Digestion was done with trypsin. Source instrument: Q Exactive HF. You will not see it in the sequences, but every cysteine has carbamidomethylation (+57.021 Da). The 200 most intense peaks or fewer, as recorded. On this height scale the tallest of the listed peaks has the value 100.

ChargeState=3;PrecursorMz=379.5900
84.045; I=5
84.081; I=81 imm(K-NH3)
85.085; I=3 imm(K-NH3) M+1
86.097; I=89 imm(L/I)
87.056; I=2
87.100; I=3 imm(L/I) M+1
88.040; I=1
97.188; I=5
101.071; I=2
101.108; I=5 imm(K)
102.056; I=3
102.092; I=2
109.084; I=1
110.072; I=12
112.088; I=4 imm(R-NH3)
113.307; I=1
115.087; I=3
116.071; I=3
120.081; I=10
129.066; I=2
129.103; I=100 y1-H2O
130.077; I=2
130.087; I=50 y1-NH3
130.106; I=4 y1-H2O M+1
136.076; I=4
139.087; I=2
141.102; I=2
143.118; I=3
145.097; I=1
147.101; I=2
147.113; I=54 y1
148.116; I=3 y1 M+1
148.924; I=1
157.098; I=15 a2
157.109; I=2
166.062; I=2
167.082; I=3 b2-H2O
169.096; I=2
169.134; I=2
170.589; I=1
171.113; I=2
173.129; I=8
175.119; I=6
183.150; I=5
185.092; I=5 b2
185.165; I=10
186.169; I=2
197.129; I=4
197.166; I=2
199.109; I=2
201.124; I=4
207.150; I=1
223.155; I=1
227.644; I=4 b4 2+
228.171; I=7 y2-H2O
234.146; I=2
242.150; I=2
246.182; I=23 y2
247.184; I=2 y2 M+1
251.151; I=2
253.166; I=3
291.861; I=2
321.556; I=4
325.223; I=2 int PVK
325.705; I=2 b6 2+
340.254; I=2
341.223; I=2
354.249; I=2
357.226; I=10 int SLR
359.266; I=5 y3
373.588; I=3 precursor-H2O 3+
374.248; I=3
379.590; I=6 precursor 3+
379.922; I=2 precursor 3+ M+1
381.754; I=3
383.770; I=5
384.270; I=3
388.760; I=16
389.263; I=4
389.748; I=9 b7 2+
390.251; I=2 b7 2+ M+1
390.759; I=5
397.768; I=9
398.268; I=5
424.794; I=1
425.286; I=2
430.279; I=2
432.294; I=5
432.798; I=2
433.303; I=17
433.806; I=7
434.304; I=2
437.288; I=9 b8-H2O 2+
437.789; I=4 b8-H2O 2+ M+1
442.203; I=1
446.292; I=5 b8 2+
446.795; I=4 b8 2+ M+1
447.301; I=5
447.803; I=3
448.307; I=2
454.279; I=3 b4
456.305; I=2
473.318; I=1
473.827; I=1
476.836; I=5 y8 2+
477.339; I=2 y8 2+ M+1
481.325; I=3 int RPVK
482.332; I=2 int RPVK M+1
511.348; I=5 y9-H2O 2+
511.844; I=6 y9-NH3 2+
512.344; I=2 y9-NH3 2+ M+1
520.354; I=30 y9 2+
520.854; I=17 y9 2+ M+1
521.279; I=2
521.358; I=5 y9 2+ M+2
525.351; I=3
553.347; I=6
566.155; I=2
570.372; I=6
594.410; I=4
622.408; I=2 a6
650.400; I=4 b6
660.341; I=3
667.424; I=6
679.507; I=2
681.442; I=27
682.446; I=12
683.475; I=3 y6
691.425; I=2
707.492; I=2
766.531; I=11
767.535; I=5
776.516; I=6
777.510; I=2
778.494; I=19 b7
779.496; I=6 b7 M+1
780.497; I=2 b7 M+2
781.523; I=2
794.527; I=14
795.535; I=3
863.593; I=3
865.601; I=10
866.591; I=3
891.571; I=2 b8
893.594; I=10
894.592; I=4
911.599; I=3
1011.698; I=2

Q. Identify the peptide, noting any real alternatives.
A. PSLRPVKIVK
Match confidence: secure